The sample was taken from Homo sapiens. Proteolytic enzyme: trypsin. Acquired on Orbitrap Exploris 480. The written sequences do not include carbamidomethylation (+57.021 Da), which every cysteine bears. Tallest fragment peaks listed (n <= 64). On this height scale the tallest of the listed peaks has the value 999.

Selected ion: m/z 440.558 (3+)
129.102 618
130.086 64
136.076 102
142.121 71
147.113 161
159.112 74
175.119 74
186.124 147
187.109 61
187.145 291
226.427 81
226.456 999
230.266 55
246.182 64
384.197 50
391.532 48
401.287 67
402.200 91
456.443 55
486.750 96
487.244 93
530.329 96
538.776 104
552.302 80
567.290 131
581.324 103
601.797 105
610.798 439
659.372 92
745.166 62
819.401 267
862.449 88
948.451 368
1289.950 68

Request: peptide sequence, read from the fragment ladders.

The 3+ precursor at m/z 440.558 corresponds to a neutral mass of 1318.652 Da.

For the y series, read from the C-terminus and start from water plus a proton (19.018):
y1 175.119: +156.101 = R
y3 401.287: +226.168 = a mass that would fit L/I + L/I
y4 530.329: +129.042 = E
y5 659.372: +129.043 = E
y6 819.401: +160.029 = C(+57.02)
y7 948.451: +129.050 = E
Last y ion to whole peptide (MH+): 371.21 = a gap, not read here

These steps get as far as [371.21]ECEE[226.168]R, leaving the gaps open.

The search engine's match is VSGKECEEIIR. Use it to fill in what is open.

Gap 371.21 -> VSGK (371.217)
Gap 226.168 -> II (226.168)
The whole peptide comes to 1318.655 Da, against 1318.652 measured.

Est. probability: 99%
Peak labels:
* 159.112 = a2
* 175.119 = y1
* 187.109 = b2
* 401.287 = y3
* 402.200 = internal SGKE
* 530.329 = y4
* 538.776 = y8++
* 567.290 = y9++
* 601.797 = y10-H2O++
* 610.798 = y10++
* 659.372 = y5
* 819.401 = y6
* 948.451 = y7